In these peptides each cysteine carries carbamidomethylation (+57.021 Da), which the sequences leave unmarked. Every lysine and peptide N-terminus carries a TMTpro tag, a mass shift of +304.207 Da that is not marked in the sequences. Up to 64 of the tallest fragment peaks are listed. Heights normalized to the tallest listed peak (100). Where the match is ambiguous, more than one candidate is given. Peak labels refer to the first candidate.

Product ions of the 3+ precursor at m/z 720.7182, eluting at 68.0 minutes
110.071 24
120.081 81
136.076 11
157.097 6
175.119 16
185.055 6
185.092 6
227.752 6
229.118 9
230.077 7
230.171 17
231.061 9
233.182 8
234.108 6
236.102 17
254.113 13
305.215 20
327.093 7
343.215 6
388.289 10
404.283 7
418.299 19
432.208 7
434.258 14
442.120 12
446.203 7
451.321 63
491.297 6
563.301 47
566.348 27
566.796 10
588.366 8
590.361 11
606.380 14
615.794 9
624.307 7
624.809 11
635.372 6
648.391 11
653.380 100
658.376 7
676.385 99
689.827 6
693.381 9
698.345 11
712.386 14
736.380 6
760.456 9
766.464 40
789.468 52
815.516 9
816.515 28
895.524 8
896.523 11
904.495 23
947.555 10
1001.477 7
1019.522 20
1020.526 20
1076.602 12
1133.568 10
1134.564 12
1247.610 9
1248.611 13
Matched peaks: {"451.321": "y1", "566.348": "y2", "653.380": "y3", "766.464": "y4", "434.258": "b1", "563.301": "b2", "676.385": "b3", "789.468": "b4", "904.495": "b5", "1019.522": "b6", "1133.568": "b7", "1247.610": "b8", "635.372": "y3-H2O", "895.524": "y5-H2O", "658.376": "b3-H2O", "648.391": "a3", "229.118": "int. LD", "230.077": "int. DN", "231.061": "int. DD", "120.081": "Imm-F", "305.215": "intact tag", "1020.526": "b6 M+1", "1134.564": "b7 M+1", "1248.611": "b8 M+1"}
Top candidate: EELLDDNNFISDK (0.99)
Modifications: only the fixed ones | Matched intensity: 63% | Backbone bonds with an ion: 12 of 12 | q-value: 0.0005 | Observed mass: 2159.133 Da

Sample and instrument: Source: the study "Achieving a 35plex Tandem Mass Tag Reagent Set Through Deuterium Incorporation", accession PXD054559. Species of origin: Homo sapiens. The enzyme used for digestion was trypsin. MS2 fragmentation method: HCD.